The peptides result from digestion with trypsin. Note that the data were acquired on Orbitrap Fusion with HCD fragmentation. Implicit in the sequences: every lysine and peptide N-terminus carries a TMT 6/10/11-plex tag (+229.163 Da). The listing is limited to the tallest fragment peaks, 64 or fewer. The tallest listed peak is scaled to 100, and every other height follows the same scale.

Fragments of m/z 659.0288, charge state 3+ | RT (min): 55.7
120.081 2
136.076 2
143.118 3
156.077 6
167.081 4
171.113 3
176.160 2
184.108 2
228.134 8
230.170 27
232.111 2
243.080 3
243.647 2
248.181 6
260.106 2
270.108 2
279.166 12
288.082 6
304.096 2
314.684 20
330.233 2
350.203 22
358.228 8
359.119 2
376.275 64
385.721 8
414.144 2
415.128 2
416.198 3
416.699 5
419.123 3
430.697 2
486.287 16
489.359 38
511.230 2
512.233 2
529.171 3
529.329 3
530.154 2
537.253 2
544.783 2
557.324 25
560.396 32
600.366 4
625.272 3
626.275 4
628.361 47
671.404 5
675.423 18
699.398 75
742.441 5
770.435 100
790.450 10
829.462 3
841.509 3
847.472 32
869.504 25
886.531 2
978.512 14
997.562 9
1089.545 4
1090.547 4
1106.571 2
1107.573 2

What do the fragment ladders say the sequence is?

Converting the precursor at m/z 659.0288 (3+) to neutral mass gives 1974.065 Da.

Here is the y series, read from the C-terminus and starting from water plus a proton (19.018):
y1 376.275: +357.257 = K(+229.16)
y2 489.359: +113.084 = L/I
y3 560.396: +71.037 = A
y4 675.423: +115.027 = D
y5 790.450: +115.027 = D
y6 847.472: +57.022 = G
y7 978.512: +131.040 = M
y8 1106.571: +128.059 = Q
Delta (MH+ - last y): 868.50 = an unread stretch

b ladder from the N-terminus, baseline proton = 1.007:
b1 358.228: +357.221 = Q with the terminal +229.16
b2 486.287: +128.059 = Q
b3 557.324: +71.037 = A
b4 628.361: +71.037 = A
b5 699.398: +71.037 = A
b6 770.435: +71.037 = A
b7 869.504: +99.069 = V
b8 997.562: +128.058 = Q

matched_peptide = QQAAAAVQMGDDALK; calculated_mass = 1974.061 Da. The ladders do not distinguish L from I.

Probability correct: 0.99
Assigned peaks: 770.435 is b6, 699.398 is b5, 376.275 is y1, 628.361 is b4, 489.359 is y2, 847.472 is y6, 560.396 is y3, 230.170 is intact tag, 557.324 is b3, 869.504 is b7, 675.423 is y4, 486.287 is b2, 978.512 is y7, 790.450 is y5, 997.562 is b8, 358.228 is b1, 228.134 is int(VQ), 288.082 is int(GDD), 671.404 is a5, 742.441 is a6, 1090.547 is y8-NH3 iso1, 1089.545 is y8-NH3, 600.366 is a4, 416.198 is int(VQMG), 419.123 is int(MGDD), 529.329 is a3, 829.462 is y6-H2O, 841.509 is a7, 143.118 is int(AV-CO), 171.113 is int(AV), 1107.573 is y8 iso1, 359.119 is int(GDDA), 304.096 is int(MGD), 1106.571 is y8, 232.111 is int(QM-CO), 330.233 is a1, 544.783 is y8-H2O^2, 260.106 is int(QM)